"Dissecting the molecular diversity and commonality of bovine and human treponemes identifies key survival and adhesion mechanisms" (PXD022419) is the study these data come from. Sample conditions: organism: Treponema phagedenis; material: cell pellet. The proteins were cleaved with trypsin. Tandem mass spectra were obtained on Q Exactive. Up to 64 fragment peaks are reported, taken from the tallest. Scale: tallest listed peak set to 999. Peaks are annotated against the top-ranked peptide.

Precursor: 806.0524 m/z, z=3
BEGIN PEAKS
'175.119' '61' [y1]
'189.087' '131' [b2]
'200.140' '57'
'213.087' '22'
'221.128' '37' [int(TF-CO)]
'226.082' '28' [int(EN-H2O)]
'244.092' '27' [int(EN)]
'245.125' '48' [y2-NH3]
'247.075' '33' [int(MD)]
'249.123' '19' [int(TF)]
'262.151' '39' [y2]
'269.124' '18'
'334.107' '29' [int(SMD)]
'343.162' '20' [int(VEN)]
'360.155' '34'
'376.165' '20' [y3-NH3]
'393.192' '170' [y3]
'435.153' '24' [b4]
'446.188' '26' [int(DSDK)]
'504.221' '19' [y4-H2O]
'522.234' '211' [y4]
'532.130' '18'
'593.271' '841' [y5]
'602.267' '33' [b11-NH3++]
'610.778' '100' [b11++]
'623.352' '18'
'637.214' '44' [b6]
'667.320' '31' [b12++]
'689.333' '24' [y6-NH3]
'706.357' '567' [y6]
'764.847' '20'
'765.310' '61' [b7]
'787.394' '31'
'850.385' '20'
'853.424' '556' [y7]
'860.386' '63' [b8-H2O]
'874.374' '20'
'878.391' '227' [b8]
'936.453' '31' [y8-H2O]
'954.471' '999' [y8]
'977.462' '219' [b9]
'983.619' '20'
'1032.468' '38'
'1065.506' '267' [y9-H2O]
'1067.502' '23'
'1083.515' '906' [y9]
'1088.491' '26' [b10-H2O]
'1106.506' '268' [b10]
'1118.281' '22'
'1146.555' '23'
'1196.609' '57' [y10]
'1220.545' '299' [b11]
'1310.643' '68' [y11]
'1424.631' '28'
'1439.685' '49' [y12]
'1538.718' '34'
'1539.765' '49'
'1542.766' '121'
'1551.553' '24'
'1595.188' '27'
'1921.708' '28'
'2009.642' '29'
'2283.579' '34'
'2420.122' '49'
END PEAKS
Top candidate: TSMDSDKIVENIETFLAEMSR (prob. 0.99)
Calculated monoisotopic mass: 2415.1298 Da
Error: +2.3 ppm
Intensity explained: 89%
Bonds covered: 17 of 20
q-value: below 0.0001
Source protein: Large ribosomal subunit protein uL1 (rplA, A0A0B7GTZ5)
Protein positions: 174-194
Precursor neutral mass: 2415.135 Da